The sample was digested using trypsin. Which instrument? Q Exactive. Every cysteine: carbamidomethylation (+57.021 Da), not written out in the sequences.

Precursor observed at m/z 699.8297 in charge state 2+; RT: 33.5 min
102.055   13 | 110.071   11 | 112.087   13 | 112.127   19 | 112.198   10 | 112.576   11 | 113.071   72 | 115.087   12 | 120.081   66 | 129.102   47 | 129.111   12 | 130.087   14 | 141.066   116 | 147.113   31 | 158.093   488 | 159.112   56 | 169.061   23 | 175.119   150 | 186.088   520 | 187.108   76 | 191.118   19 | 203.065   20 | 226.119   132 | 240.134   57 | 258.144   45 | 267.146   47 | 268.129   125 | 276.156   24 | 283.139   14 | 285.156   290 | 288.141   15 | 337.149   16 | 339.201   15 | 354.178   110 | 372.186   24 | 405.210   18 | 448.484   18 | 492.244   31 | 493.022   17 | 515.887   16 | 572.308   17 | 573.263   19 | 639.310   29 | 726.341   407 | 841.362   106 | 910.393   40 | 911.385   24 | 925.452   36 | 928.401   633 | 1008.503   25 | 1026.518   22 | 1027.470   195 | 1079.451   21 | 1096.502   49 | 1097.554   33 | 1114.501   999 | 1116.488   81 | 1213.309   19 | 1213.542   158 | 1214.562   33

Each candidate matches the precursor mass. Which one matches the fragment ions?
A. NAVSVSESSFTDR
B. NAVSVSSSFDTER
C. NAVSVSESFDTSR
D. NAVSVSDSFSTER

(D)

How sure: 99%
Ion assignments: 102.055 is immonium E; 112.087 is immonium R-NH3; 120.081 is immonium F; 158.093 is a2; 159.112 is int VS-CO; 169.061 is b2-NH3; 175.119 is y1; 186.088 is b2; 187.108 is int VS; 203.065 is int SD; 240.134 is int AVS-H2O; 258.144 is int AVS; 267.146 is b3-H2O; 268.129 is b3-NH3; 285.156 is b3; 354.178 is b4-H2O; 372.186 is b4; 405.210 is y3; 492.244 is y4; 639.310 is y5; 726.341 is y6; 841.362 is y7; 910.393 is y8-H2O; 928.401 is y8; 1027.470 is y9; 1114.501 is y10